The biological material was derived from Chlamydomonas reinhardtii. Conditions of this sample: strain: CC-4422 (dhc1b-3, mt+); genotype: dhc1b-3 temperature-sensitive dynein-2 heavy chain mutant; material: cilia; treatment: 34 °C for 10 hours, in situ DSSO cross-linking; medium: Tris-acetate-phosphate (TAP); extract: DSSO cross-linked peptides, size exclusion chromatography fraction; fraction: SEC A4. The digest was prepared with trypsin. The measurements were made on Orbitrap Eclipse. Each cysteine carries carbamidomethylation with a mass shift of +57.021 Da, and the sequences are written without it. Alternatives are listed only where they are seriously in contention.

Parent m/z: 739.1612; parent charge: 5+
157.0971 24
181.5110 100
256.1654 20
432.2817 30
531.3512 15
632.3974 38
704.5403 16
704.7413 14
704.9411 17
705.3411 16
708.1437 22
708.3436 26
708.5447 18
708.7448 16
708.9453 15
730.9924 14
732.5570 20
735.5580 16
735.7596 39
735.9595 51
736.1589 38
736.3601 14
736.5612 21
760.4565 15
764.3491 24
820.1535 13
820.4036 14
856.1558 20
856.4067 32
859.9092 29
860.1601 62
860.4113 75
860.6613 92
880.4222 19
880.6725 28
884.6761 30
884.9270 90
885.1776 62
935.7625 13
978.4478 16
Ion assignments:
m/z 432.2817: y4+
m/z 531.3512: y5+
m/z 632.3974: y6+
m/z 760.4565: y7+
m/z 157.0971: b2+
m/z 256.1654: b3+
m/z 735.5580: prec-H2O^5
m/z 735.7596: prec-NH3^5
m/z 735.9595: prec-NH3^5 13C
m/z 736.1589: prec-NH3^5 13C2
m/z 736.3601: prec-NH3^5 13C3
Likeliest peptide: GVVCIDEFDKMSDQDRVAIHEVMEQQTVTIAK
ID confidence: 60%